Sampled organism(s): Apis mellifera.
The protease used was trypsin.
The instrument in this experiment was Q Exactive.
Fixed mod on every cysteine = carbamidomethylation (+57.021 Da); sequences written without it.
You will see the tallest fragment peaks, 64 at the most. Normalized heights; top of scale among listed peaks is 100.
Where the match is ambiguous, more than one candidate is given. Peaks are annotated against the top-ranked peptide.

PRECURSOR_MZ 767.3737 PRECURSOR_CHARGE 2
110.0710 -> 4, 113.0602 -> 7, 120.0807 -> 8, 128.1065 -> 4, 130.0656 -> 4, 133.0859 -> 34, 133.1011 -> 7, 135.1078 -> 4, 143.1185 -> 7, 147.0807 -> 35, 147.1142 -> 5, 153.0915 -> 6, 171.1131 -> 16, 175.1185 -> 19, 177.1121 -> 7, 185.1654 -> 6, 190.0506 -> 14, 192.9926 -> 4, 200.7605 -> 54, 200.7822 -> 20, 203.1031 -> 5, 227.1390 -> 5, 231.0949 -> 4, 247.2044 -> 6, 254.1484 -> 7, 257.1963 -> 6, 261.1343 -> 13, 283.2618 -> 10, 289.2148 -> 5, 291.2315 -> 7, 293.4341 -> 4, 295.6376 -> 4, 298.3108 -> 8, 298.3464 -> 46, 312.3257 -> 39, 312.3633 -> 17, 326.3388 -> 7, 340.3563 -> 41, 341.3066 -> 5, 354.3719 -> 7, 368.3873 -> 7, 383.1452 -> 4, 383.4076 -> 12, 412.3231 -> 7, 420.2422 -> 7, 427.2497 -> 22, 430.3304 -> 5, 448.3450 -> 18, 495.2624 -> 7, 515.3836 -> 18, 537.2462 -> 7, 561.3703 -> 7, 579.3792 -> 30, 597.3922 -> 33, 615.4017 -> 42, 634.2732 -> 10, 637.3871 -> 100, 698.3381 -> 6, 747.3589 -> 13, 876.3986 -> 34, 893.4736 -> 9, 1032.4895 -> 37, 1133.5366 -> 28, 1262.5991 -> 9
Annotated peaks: 175.12 -> y(1) +R; 634.27 -> y(5); 747.36 -> y(6) +L; 876.40 -> y(7) +E; 1032.49 -> y(9) +GV; 1133.54 -> y(10) +T; 1262.60 -> y(11) +E; 171.11 -> b(2) +AV; 254.15 -> b(3)-H2O; 143.12 -> a(2)
Proposed sequence: AVTETGVELSNEER, 99%
Mods: none
Molecular formula: C62H104N18O27
Monoisotopic mass: 1532.7318 Da
Error: +0.7 ppm
Share of listed intensity explained: 18%
Backbone bonds with an ion: 8 of 13
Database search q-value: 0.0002
Species: Apis mellifera
Order not fixed by the main ion series: A1-V2, G6-V7, S10-E13